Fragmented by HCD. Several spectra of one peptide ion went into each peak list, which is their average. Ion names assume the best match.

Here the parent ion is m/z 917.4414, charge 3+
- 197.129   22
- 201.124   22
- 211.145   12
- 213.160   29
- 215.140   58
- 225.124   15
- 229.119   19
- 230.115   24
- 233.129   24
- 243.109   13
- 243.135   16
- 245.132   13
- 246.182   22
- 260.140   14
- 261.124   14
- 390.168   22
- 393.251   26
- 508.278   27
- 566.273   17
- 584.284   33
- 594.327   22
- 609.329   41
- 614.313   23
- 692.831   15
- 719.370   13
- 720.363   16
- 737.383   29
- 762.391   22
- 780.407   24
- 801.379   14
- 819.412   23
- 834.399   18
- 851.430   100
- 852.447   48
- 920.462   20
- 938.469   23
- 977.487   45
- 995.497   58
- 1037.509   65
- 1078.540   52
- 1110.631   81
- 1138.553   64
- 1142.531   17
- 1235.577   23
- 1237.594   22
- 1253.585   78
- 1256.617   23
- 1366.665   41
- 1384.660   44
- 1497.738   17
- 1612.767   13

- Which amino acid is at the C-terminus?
  K, that is, lysine.

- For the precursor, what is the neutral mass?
  In daltons, 2749.302, from (m/z − 1.00728) × 3.

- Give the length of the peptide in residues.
  It contains 24 residues.

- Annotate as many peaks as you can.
  246.182 y(2) +VK, 393.251 y(3) +F, 197.129 y(3)++, 508.278 y(4) +D, 609.329 y(5) +T, 737.383 y(6) +Q, 851.430 y(7) +N, 1037.509 y(8) +W, 1138.553 y(9) +T, 1253.585 y(10) +D, 1366.665 y(11) +L, 243.135 b(2) +EI, 584.284 b(5) +GFH, 780.407 b(7) +PV, 938.469 b(9) +GT, 995.497 b(10) +G, 1384.660 b(13) +PYE, 692.831 b(13)++, 1497.738 b(14) +L, 1612.767 b(15) +D, 719.370 y(6)-H2O, 720.363 y(6)-NH3, 834.399 y(7)-NH3, 1235.577 y(10)-H2O, 225.124 b(2)-H2O, 566.273 b(5)-H2O, 762.391 b(7)-H2O, 819.412 b(8)-H2O, 920.462 b(9)-H2O, 977.487 b(10)-H2O, 1237.594 b(12)-H2O, 215.140 a(2), 201.124 internal LD-CO, 229.119 internal LD, 230.115 internal QT, 233.129 internal PY-CO, 243.109 internal NQ, 261.124 internal PY, 390.168 internal PYE, 852.447 y(7) isotope

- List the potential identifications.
  EIGFHPVGTGPYELDTWNQTDFVK [99%]

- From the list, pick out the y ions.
  y2, y3, y4, y5, y6, y7, y8, y9, y10 and y11.